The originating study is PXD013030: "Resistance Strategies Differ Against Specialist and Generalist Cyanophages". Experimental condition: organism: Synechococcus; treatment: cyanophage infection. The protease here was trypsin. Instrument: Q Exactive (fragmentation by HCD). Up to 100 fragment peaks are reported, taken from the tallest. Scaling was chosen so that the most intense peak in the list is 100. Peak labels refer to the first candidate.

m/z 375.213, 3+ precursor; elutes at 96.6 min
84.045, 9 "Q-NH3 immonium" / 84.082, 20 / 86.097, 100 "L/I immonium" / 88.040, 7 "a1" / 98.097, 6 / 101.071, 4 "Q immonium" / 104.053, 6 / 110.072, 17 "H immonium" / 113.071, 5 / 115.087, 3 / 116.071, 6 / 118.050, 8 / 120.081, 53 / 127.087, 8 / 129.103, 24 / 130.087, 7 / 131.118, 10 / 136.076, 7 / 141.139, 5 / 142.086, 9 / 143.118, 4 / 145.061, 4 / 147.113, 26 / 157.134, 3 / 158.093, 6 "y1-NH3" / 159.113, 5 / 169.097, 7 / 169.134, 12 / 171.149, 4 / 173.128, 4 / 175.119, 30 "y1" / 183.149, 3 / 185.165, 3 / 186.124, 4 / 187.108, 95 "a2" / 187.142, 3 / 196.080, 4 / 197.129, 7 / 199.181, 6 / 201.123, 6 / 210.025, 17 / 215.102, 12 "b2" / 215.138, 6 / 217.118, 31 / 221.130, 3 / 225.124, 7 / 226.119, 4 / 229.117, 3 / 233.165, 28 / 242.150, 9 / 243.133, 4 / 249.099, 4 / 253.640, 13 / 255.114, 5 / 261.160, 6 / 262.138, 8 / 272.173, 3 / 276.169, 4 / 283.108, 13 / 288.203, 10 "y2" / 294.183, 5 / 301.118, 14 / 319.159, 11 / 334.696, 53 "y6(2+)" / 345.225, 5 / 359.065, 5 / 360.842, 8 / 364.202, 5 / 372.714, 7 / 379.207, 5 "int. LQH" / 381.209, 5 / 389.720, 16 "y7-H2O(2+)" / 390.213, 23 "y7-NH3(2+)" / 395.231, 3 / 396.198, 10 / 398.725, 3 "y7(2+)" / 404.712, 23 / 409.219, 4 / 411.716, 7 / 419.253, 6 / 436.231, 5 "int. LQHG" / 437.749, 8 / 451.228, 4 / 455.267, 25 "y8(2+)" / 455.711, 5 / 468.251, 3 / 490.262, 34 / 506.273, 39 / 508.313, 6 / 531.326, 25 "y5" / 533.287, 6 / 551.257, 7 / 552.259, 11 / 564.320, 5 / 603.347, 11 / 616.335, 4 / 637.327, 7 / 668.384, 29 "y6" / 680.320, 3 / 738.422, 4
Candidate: DVLQHGVSLR
How sure: very high, 99%
PTMs: none
Precursor neutral mass: 1122.617 Da
Order not shown by the fragments: D1-V2, G6-S8